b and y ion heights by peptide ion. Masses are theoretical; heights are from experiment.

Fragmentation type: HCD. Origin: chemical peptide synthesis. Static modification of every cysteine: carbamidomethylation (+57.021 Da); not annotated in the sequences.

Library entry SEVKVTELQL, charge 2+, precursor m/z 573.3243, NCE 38
132.10:0.49 "y1"
217.08:1.00 "b2"
260.16:0.16 "y2"
316.15:0.27 "b3"
387.21:0.06 "b7^2+"
444.25:0.17 "b4"
543.31:0.44 "b5"
644.36:0.24 "b6"
773.40:0.75 "b7"
830.50:0.03 "y7"
886.49:0.14 "b8"
929.57:0.02 "y8"

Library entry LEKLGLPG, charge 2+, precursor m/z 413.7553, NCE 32
173.09:1.00 "y2"
243.13:0.05 "b2"
286.18:0.01 "y3"
371.23:0.07 "b3"
484.31:0.03 "b4"
541.33:0.20 "b5"
584.38:0.09 "y6"
654.42:0.10 "b6"
713.42:0.05 "y7"

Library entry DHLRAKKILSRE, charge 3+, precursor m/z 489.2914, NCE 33
148.06:0.20 "y1"
253.09:0.50 "b2"
261.64:0.02 "b4^2+"
361.21:0.17 "b6^2+"
366.18:0.10 "b3"
373.23:0.20 "y6^2+"
391.19:0.25 "y3"
425.26:0.50 "b7^2+"
472.80:0.15 "y8^2+"
481.80:0.33 "b8^2+"
504.28:1.00 "y4"
522.28:0.02 "b4"
538.34:0.05 "b9^2+"
550.85:0.20 "y9^2+"
607.39:0.80 "y10^2+"
617.36:0.95 "y5"
721.41:0.33 "b6"
745.46:0.23 "y6"
849.51:0.05 "b7"

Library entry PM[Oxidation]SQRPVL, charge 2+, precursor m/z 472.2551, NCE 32
132.10:0.05 "y1"
245.10:0.21 "b2"
308.65:0.05 "b5^2+"
328.22:0.05 "y3"
332.13:0.02 "b3"
357.17:0.06 "b6^2+"
406.71:0.10 "b7^2+"
423.73:0.01 "y7^2+"
484.32:0.07 "y4"
612.38:0.11 "y5"
616.29:0.05 "b5"
699.41:1.00 "y6"
812.41:0.02 "b7"
846.45:0.39 "y7"